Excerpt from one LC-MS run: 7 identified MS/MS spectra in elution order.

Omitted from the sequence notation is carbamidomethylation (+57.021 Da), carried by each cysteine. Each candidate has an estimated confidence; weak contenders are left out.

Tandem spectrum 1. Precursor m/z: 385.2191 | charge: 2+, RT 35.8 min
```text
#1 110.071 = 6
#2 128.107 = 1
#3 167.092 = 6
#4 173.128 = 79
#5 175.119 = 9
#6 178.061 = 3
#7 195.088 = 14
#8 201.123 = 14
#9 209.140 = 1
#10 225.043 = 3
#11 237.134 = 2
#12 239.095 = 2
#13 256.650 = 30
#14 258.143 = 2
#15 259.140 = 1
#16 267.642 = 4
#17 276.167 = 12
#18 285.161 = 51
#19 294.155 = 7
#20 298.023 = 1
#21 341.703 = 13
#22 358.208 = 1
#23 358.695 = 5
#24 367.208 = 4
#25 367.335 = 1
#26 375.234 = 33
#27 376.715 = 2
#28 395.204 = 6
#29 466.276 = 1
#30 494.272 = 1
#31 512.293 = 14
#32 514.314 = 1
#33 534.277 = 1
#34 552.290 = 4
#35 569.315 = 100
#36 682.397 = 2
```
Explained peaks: y5 569.32, a2 173.13, y5²⁺ 285.16, y3 375.23, y4²⁺ 256.65, b2 201.12, y4 512.29, internal-GH 195.09, y6²⁺ 341.70, y2 276.17, y1 175.12, internal-GHV 294.16, b4 395.20, internal-GH-CO 167.09, imm. H 110.07, a4 367.21, y5-NH3 552.29, y6 682.40, b3 258.14, internal-HV 237.13, b5 494.27, y3-NH3 358.21, y2-NH3 259.14, a5 466.28, internal-HV-CO 209.14
Shortlist:
1. SLGHVTR, 0.99
Molecular formula: C32H56N12O10
Cleavages seen: 6 of 6
Order taken from the database: none

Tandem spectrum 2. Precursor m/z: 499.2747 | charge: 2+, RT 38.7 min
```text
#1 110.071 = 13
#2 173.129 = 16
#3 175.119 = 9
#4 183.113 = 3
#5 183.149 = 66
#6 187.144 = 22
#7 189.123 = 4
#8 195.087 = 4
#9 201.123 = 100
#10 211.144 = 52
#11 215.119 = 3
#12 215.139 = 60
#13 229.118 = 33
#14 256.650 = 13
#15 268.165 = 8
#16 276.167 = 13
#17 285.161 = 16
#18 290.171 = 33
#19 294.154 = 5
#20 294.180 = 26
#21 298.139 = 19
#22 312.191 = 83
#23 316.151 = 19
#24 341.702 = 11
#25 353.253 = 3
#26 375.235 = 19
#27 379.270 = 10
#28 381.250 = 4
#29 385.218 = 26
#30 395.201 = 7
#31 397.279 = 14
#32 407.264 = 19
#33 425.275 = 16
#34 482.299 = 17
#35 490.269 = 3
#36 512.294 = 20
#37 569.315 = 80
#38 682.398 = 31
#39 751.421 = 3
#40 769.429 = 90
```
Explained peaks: a2 201.12, y7 769.43, y5 569.32, b2 229.12, y6 682.40, y7²⁺ 385.22, y4 512.29, b3-H2O 298.14, y3 375.24, b3 316.15, y5²⁺ 285.16, y2 276.17, y4²⁺ 256.65, imm. H 110.07, y6²⁺ 341.70, y1 175.12, internal-SLGH 395.20, internal-GHV 294.15, internal-GH 195.09, y7-H2O 751.42, precursor-H2O²⁺ 490.27
Shortlist:
1. DLSLGHVTR, 0.99
Molecular formula: C42H72N14O14
Cleavages seen: 7 of 8
Order taken from the database: D1-L2

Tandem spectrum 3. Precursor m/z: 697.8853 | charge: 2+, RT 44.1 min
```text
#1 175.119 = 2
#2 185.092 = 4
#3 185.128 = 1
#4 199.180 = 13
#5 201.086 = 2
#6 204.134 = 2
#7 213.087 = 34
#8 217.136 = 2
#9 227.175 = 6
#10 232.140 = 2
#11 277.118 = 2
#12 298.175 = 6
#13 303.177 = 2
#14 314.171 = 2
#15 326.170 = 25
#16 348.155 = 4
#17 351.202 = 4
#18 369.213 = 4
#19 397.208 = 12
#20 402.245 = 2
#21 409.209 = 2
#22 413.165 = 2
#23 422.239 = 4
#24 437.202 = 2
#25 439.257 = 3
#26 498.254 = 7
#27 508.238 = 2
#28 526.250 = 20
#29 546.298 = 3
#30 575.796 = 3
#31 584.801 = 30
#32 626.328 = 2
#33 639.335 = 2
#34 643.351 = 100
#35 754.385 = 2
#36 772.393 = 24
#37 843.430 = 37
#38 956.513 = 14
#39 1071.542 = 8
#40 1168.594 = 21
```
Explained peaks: y7 643.35, y9 843.43, internal-PD 213.09, y12²⁺ 584.80, internal-LPD 326.17, y8 772.39, y12 1168.59, internal-PDIAE 526.25, y10 956.51, a2 199.18, internal-PDIA 397.21, y11 1071.54, b2 227.18, internal-PD-CO 185.09, b4 439.26, y6 546.30, y12-H2O²⁺ 575.80, internal-IAE 314.17, y8-H2O 754.39, y1 175.12, y7-NH3 626.33, y4 402.25, y3 303.18, y2 232.14, internal-AE 201.09, internal-IA 185.13
Shortlist:
1. LLPDIAEPGSVAGR, 0.99
Molecular formula: C61H103N17O20
Cleavages seen: 11 of 13
Order taken from the database: G9-S10

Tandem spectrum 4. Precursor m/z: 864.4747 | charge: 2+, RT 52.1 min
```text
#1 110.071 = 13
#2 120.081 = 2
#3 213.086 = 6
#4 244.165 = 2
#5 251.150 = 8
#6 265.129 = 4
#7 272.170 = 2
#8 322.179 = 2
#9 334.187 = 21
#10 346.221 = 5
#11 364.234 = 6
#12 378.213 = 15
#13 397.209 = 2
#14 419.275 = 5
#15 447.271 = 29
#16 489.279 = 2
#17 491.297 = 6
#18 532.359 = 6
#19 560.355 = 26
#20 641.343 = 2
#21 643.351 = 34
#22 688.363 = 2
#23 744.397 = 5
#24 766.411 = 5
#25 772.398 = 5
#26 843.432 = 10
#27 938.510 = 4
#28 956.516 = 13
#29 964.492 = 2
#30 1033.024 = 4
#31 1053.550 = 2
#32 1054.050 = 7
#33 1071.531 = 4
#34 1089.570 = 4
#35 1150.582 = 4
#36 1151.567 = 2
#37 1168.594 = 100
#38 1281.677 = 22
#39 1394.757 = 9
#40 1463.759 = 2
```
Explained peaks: y12 1168.59, y7 643.35, b4 447.27, b5 560.36, y13 1281.68, b3 334.19, imm. H 110.07, y10 956.52, y9 843.43, y14 1394.76, internal-HL 251.15, a5 532.36, internal-PD 213.09, internal-HLL 364.23, y8 772.40, y15²⁺ 766.41, a4 419.28, y10-H2O 938.51, y12-H2O 1150.58, internal-PDIA 397.21, y12-NH3 1151.57, y5 489.28, y13²⁺ 641.34
Shortlist:
1. PVHLLPDIAEPGSVAGR, 0.99
Molecular formula: C77H126N22O23
Cleavages seen: 9 of 16
Order taken from the database: P1-V2, P6-D7, P11-G12, S13-R17

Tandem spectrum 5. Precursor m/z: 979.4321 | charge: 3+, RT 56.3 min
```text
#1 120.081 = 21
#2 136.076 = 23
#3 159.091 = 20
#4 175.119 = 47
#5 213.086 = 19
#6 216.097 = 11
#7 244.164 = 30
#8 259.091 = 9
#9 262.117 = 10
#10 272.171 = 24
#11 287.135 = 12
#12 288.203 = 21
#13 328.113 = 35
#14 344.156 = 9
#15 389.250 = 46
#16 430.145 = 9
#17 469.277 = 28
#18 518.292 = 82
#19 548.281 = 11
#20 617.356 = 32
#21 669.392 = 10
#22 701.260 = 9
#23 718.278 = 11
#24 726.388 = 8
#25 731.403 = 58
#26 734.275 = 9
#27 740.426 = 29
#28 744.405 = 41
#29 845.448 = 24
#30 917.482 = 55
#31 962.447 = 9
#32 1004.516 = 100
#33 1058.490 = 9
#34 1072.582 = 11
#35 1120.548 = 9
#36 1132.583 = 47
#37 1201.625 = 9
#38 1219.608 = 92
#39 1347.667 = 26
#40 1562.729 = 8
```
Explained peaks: y8 1004.52, y10 1219.61, y4 518.29, y6 731.40, y7 917.48, y9 1132.58, y1 175.12, y3 389.25, y5 617.36, y11 1347.67, imm. Y 136.08, imm. F 120.08, y2 288.20, imm. W 159.09, internal-NT 216.10, internal-FN 262.12, internal-NTQ 344.16, b7 734.28, y17²⁺ 1058.49
Shortlist:
1. M[Oxidation]SDQNAASWGYFNTQSQSWNVETLR, 0.99
Molecular formula: C126H182N36O44S
Cleavages seen: 13 of 24
Order taken from the database: M1-A7, W9-T14

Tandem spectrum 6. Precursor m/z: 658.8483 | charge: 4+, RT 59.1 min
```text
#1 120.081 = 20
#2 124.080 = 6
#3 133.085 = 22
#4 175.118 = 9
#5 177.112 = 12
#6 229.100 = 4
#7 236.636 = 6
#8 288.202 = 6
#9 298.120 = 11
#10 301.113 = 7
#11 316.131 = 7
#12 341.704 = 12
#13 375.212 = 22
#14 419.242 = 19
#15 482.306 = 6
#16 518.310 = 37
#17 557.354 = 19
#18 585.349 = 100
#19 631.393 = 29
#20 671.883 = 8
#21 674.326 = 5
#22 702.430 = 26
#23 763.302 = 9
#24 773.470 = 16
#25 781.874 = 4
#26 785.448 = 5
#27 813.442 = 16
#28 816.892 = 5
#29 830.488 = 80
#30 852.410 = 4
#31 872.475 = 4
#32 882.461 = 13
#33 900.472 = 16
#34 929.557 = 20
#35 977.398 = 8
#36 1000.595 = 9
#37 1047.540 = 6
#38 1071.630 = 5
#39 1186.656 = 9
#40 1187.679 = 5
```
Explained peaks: b5 585.35, y8 830.49, y4 518.31, y5 631.39, y6 702.43, b3 375.21, imm. F 120.08, y9 929.56, y3 419.24, a5 557.35, b7 813.44, b8 900.47, y7 773.47, b8-H2O 882.46, b6²⁺ 341.70, internal-PMS-H2O 298.12, y1 175.12, y10 1000.60, y12 1186.66, internal-PMS 316.13, internal-GQD 301.11, b9 1047.54, y2 288.20, b4²⁺ 236.64, y11 1071.63, b15²⁺ 816.89, b12²⁺ 674.33, a7 785.45, internal-PM 229.10, a8 872.48, b16²⁺ 852.41
Shortlist:
1. RAFPLPMSFGQDVDAAVGAALVMLR, 0.99
Molecular formula: C118H190N32O32S2
Cleavages seen: 20 of 24
Order taken from the database: R1-F3, G10-D12

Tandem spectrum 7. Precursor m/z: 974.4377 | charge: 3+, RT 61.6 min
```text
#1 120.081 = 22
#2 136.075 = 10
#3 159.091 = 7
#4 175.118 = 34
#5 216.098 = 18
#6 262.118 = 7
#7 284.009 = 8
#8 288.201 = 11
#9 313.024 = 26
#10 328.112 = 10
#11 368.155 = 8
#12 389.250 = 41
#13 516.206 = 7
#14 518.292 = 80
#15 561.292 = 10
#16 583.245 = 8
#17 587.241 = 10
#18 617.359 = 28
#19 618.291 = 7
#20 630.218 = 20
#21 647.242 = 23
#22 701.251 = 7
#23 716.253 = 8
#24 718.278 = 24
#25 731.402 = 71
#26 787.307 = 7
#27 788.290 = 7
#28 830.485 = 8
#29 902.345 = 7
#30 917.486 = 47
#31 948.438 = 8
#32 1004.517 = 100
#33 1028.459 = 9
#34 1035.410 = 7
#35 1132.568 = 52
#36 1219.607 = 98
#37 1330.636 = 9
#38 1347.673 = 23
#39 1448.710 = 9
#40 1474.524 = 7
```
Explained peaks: y8 1004.52, y10 1219.61, y4 518.29, y6 731.40, y9 1132.57, y7 917.49, y3 389.25, y1 175.12, y5 617.36, b7 718.28, b6 647.24, y11 1347.67, imm. F 120.08, b6-NH3 630.22, internal-NT 216.10, y2 288.20, imm. Y 136.08, y12 1448.71, y11-NH3 1330.64, b7-NH3 701.25, b8-NH3 788.29, internal-FN 262.12, b8-H2O 787.31, imm. W 159.09
Shortlist:
1. MSDQNAASWGYFNTQSQSWNVETLR selected as M+1, 0.90
Molecular formula: C126H182N36O43S
Cleavages seen: 14 of 24
Order taken from the database: M1-A6, S8-N13

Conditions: Material from Homo sapiens was analysed. The technique used to fragment the peptides was HCD.